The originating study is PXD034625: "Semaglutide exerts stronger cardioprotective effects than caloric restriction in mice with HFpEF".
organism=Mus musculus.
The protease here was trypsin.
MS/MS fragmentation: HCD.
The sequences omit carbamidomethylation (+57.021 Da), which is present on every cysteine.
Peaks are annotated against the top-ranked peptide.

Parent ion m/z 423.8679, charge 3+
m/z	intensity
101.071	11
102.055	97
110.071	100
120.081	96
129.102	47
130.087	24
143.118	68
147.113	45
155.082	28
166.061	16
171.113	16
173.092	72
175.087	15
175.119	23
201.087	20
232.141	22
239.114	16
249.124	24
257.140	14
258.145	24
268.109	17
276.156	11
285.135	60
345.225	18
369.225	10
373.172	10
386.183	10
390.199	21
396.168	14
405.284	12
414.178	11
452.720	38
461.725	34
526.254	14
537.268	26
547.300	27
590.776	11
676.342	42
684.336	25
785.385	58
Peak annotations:
y1	147.113
y2	276.156
y3	390.199
y4	537.268
y5	684.336
y6	785.385
y7++	461.725
b2	201.087
y1-H2O	129.102
y1-NH3	130.087
y2-H2O	258.145
y3-NH3	373.172
y7-H2O++	452.720
y8-H2O++	526.254
y9-H2O++	590.776
a2	173.092
internal HT	239.114
internal TF	249.124
internal FH-CO	257.140
internal FH	285.135
internal FHT	386.183
internal EFH-H2O	396.168
internal EFH	414.178
imm. E	102.055
imm. H	110.071
imm. F	120.081
Hits:
1. AEFHTFFNEK, 99%
Formula: C60H80N14O17
Precursor error: -0.6 ppm
Intensity explained: 74%
Protein's organism: Mus musculus
Precursor neutral mass: 1268.582 Da
Order not fixed by the main ion series: A1-E2